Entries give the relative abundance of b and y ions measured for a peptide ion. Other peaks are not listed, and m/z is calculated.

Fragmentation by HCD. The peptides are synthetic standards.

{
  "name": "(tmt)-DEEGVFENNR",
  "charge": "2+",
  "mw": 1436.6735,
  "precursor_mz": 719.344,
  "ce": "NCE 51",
  "mzs": [175.119,289.162,345.197,403.205,474.240,532.247,603.282,660.304,679.316,759.372,835.406,906.441],
  "intensities": [460,80,589,120,420,30,519,999,30,180,30,20],
  "ann": ["y1","y2","b1","y3","b2","y4","b3","b4","y5","b5","y7","b6"]
}

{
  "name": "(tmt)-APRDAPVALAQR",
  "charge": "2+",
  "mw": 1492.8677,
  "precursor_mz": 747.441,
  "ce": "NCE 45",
  "mzs": [175.119,301.207,303.178,374.215,419.243,468.777,487.299,504.295,554.361,558.336,560.837,596.356,657.404,669.388,740.425,754.457,825.494,936.546,940.521,1007.584,1120.668,1191.705,1319.763],
  "intensities": [999,609,100,100,110,250,80,490,110,110,150,50,40,260,50,240,669,110,120,240,70,50,90],
  "ann": ["y1","b1","y2","y3","b6^2+","b7^2+","y4","b8^2+","b3","y5","b9^2+","b10^2+","y6","b4","b5","y7","y8","b7","y9","b8","b9","b10","b11"]
}

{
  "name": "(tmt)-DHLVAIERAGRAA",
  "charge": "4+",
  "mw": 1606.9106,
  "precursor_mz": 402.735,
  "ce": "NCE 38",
  "mzs": [161.092,241.632,298.174,301.180,345.197,347.708,365.701,374.215,383.226,422.243,445.252,457.762,482.256,507.296,563.838,595.340],
  "intensities": [40,220,60,130,999,30,40,90,30,340,150,579,969,519,80,60],
  "ann": ["y2","b2^2+","b3^2+","y6^2+","b1","b4^2+","y7^2+","y4","b5^2+","y8^2+","y5","y9^2+","b2","y10^2+","y11^2+","b3"]
}

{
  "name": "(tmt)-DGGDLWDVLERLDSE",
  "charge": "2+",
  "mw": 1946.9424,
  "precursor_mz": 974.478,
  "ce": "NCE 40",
  "mzs": [148.060,235.092,345.197,350.119,402.219,459.240,463.203,574.267,619.305,687.351,743.380,748.347,857.436,861.431,873.430,988.457,1075.527,1087.526,1200.610,1261.606,1329.652,1374.690,1603.760],
  "intensities": [40,90,470,10,90,90,10,999,180,350,40,30,90,40,60,490,40,100,30,20,20,50,20],
  "ann": ["y1","y2","b1","y3","b2","b3","y4","b4","y5","b5","b11^2+","y6","b13^2+","y7","b6","b7","y9","b8","b9","y10","b10","y11","y14"]
}

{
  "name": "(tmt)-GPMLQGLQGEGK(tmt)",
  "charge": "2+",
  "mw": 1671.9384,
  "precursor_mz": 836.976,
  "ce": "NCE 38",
  "mzs": [287.192,376.276,384.244,433.297,515.285,562.340,619.361,628.369,693.884,747.420,756.428,813.449,860.504,917.525,926.533,1045.584,1054.592,1111.613,1158.668,1240.656,1289.708,1297.677,1386.761],
  "intensities": [639,599,150,999,879,190,739,639,50,350,579,430,150,649,270,260,230,80,140,140,40,50,90],
  "ann": ["b1","y1","b2","y2","b3","y3","y4","b4","y11^2+","y5","b5","b6","y6","y7","b7","y8","b8","b9","y9","b10","y10","b11","y11"]
}

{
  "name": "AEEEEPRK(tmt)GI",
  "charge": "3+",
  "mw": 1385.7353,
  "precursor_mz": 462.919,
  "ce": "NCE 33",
  "mzs": [132.102,201.087,400.271,464.793,529.314,593.835,658.356],
  "intensities": [10,150,400,120,240,999,230],
  "ann": ["y1","b2","y5^2+","y6^2+","y7^2+","y8^2+","y9^2+"]
}

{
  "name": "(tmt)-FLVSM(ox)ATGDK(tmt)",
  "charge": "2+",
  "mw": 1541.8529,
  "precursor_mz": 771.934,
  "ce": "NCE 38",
  "mzs": [376.276,377.239,490.323,548.324,589.391,649.372,676.423,720.409,823.459,894.496,954.476,1053.545,1167.592],
  "intensities": [999,949,889,330,490,200,250,200,20,10,20,20,10],
  "ann": ["y1","b1","b2","y3","b3","y4","b4","y5","b5","b6","y7","y8","b9"]
}

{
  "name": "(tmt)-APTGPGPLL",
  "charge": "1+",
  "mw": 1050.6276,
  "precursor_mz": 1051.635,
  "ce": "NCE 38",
  "mzs": [245.186,301.207,342.239,398.260,399.260,496.313,499.308,553.334,556.329,653.382,654.382,710.403,751.435,807.456,920.540],
  "intensities": [40,999,300,150,100,450,320,250,420,30,30,180,190,10,50],
  "ann": ["y2","b1","y3","b2","y4","y5","b3","y6","b4","b5","y7","b6","y8","b7","b8"]
}

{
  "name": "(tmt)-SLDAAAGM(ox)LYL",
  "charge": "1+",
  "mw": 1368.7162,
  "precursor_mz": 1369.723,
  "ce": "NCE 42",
  "mzs": [295.165,317.202,430.286,545.313,616.350,687.387,758.425,815.446],
  "intensities": [10,280,130,999,380,260,120,160],
  "ann": ["y2","b1","b2","b3","b4","b5","b6","b7"]
}

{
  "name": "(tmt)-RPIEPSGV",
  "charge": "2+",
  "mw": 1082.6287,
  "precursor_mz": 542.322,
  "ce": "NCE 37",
  "mzs": [118.086,175.108,262.140,359.193,363.229,386.271,411.755,455.271,483.324,483.782,488.235,596.408,725.451,909.536,966.557],
  "intensities": [140,220,160,569,999,250,350,310,20,310,30,70,350,70,50],
  "ann": ["y1","y2","y3","y4","b4^2+","b1","b5^2+","b6^2+","b2","b7^2+","y5","b3","b4","b6","b7"]
}

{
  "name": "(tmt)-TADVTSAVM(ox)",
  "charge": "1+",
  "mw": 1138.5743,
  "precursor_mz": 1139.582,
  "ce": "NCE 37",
  "mzs": [166.053,265.122,331.218,402.255,517.282,616.350,717.398,804.430,875.467,974.536],
  "intensities": [20,10,110,90,999,240,210,260,200,50],
  "ann": ["y1","y2","b1","b2","b3","b4","b5","b6","b7","b8"]
}